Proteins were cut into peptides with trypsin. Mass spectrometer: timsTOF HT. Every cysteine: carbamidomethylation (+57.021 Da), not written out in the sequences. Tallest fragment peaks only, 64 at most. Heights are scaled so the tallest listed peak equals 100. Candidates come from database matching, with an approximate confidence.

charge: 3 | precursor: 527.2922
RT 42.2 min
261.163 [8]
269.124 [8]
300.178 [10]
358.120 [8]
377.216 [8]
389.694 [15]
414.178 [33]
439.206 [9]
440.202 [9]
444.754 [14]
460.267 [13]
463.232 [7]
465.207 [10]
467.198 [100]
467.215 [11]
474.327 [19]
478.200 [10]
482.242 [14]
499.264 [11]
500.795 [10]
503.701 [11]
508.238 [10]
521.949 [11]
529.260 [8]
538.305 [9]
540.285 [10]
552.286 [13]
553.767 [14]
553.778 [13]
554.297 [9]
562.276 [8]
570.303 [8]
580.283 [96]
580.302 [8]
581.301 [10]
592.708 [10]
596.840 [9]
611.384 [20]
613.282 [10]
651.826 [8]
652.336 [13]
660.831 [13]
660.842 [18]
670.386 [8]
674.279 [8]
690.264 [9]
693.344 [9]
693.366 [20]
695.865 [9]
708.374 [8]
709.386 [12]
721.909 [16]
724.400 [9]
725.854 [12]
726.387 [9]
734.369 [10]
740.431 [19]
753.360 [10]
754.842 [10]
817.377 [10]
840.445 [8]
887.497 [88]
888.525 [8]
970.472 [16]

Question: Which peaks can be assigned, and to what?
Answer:
- 467.198: b4
- 580.283: b5
- 887.497: y7
- 414.178: internal FEH
- 611.384: y5
- 693.366: b6
- 474.327: y4
- 740.431: y6
- 660.842: b11²⁺
- 721.909: y12²⁺
- 553.778: b9²⁺
- 652.336: b11-NH3²⁺
- 552.286: a5
- 500.795: y8²⁺
- 439.206: a4
- 708.374: b12-H2O²⁺
- 651.826: b11-H2O²⁺
- 562.276: b5-H2O
- 840.445: b7

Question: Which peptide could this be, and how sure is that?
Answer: HSQNLIFEHITLK (prob. 0.99)

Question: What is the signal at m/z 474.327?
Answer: Ion y4 is the peak at m/z 474.327: the last 4 residues (ITLK), charge 1+.

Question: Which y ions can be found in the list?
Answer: y4, y5, y6, y7, y8 and y12.

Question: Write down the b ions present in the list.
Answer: b4, b5, b6, b7, b9 and b11.

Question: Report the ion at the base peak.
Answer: m/z 467.198 is identified as b4, representing the first 4 residues (HSQN), charge 1+.